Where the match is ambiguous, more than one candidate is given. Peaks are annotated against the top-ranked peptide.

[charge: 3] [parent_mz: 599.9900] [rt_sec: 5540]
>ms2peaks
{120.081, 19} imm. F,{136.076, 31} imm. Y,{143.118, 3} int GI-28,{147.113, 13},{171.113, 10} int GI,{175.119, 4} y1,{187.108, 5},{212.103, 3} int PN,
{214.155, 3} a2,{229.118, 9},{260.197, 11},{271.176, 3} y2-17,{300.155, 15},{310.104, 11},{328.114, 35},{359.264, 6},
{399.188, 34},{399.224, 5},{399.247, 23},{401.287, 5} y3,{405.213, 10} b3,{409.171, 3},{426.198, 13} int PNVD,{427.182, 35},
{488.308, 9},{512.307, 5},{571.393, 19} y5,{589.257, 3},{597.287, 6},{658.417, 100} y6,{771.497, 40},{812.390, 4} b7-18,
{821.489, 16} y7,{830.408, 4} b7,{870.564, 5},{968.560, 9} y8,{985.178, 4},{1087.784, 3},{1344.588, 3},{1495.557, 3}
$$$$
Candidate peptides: {"QLYPNVDFYSGILLR": "high, 99%"}
Mods: none | Chemical formula: C85H128N20O23 | Calculated mass: 1796.9461 Da | Explained intensity: 47% | Bond coverage: 7 of 14 | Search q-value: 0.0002 | Protein: Citrate synthase (THSYN_12620, A0A2K8U803) | Residues: 361-375 | Species: Candidatus Thiodictyon | Observed mass: 1796.948 Da | Order taken from the database: Q1-Y3, P4-D7, G11-I12

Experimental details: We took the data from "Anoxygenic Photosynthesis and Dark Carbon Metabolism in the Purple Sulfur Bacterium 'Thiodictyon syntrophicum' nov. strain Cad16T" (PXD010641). Organism of origin: Candidatus Thiodictyon syntrophicum str. Cad16. Purple sulfur bacterium str. Cad16T cultures were incubated in dialysis bags in the Lake Cadagno chemocline for three months. Samples were taken during day (light) and night (dark) to compare the proteome by label-free quantitative proteomics. Sample conditions: strain: Cad16T; genome: GCA_002813775.1; material: cells from in situ dialysis bag culture; medium: autotrophic Pfennig's medium II; setting: Lake Cadagno chemocline, in situ. Proteins were proteolysed with trypsin. Note that the data were acquired on Q Exactive with HCD fragmentation.